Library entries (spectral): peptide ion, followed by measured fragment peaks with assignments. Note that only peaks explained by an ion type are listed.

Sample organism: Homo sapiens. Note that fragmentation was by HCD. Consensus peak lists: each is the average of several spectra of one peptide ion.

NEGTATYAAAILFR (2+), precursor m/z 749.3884
159.076	4	GT internal
175.118	27	y1
216.097	46	a2
226.081	30	b2-H2O
227.066	10	b2-NH3
244.092	72	b2
284.087	7	b3-NH3
301.113	20	b3
305.160	7	y2-NH3
322.187	12	y2
384.150	17	b4-H2O
402.162	8	b4
418.245	7	y3-NH3
435.270	21	y3
455.188	4	b5-H2O
548.355	15	y4
619.391	26	y5
690.427	50	y6
761.464	83	y7
924.527	87	y8
1025.574	100	y9
1078.604	5	y10-H2O
1096.611	79	y10
1197.660	25	y11
1236.672	11	y12-H2O
1254.681	74	y12
Chance of being right: 0.99

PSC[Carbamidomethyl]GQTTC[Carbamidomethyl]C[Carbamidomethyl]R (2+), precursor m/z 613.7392
133.042	40	imm. C(cam)
157.096	65	a2
167.081	5	b2-H2O
175.118	26	y1
185.091	54	b2
218.059	6	C[Carbamidomethyl]G internal
220.075	3	SC[Carbamidomethyl]-CO internal
248.070	14	SC[Carbamidomethyl] internal
318.124	7	y2-NH3
327.112	35	b3-H2O
335.150	14	y2
345.123	12	b3
346.119	9	C[Carbamidomethyl]GQ internal
402.145	7	b4
478.154	7	y3-NH3
495.181	24	y3
521.698	8	y8++
530.203	9	b5
596.229	43	y4
604.735	7	prec-H2O++
605.232	9	prec-NH3++
697.276	73	y5
808.312	7	y6-NH3
825.335	28	y6
865.333	10	y7-NH3
882.356	91	y7
1025.365	7	y8-NH3
1042.387	79	y8
1111.408	10	y9-H2O
1112.403	13	y9-H2O isotope
1129.419	100	y9
Chance of being right: 0.99

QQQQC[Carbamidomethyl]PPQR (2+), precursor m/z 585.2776
175.119	15	y1
239.114	21	b2-H2O
240.098	37	b2-NH3
257.123	19	b2
480.256	13	y4-NH3
497.283	100	y4
576.271	58	prec-H2O++
657.314	48	y5
785.372	26	y6
913.430	41	y7
Chance of being right: 0.99